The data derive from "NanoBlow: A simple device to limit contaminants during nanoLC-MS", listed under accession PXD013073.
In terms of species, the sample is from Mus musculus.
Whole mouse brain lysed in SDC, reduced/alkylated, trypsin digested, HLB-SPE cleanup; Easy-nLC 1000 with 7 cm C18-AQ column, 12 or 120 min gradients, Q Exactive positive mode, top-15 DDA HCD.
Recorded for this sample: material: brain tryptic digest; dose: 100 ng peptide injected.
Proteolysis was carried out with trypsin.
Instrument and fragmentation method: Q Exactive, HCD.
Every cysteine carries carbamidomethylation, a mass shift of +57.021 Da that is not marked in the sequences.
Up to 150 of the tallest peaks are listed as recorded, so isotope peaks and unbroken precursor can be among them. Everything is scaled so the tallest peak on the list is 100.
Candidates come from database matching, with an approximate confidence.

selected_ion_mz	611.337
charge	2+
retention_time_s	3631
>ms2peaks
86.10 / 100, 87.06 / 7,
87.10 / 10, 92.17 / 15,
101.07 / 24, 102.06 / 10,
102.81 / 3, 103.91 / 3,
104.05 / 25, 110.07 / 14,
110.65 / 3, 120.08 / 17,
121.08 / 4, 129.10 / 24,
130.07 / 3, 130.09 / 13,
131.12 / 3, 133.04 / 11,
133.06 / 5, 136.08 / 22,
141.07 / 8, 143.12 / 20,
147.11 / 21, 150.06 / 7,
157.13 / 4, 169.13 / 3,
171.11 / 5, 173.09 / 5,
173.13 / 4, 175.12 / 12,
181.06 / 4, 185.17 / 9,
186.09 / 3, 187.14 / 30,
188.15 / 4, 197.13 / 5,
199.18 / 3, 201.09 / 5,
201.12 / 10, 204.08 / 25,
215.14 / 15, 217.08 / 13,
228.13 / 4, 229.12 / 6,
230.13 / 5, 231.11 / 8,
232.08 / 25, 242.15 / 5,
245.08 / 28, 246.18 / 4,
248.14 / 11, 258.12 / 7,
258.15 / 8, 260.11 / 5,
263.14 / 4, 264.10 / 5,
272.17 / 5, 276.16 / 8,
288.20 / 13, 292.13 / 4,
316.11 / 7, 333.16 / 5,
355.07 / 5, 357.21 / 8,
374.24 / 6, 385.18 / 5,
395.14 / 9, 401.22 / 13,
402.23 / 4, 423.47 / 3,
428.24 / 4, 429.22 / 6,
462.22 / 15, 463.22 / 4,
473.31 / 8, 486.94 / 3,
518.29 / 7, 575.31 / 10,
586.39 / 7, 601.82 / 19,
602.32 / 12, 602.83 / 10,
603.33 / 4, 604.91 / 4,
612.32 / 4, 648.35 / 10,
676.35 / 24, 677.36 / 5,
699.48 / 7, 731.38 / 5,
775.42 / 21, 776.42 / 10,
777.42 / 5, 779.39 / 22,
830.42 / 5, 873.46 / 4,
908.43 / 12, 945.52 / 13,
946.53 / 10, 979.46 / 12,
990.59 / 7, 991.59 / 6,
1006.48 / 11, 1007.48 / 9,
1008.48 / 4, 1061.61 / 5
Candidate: CAYQILVQVK
Confidence: 99%
Runners-up: n/a
Theoretical neutral mass: 1220.6587 Da; Protein match: Serine/threonine-protein phosphatase 5 (Ppp5c, Q60676); Species: Mus musculus; Stretches of unproven order: C1-A2
Peaks accounted for:
147.11 y(1)
246.18 y(2)
374.24 y(3)
473.31 y(4)
586.39 y(5)
699.48 y(6)
990.59 y(8)
232.08 b(2)
395.14 b(3)
129.10 y(1)-H2O
130.09 y(1)-NH3
357.21 y(3)-NH3
830.42 b(7)-H2O
133.04 a(1)
204.08 a(2)
86.10 Imm-L/I
101.07 Imm-Q
136.08 Imm-Y
87.10 Imm-L/I isotope
991.59 y(8) isotope
Likely interfering peptide: QFGIVTIGEEK (2+), giving y(2) 276.16, b(3) 333.16, y(4) 462.22, y(5) 575.31, y(6) 676.35, y(7) 775.42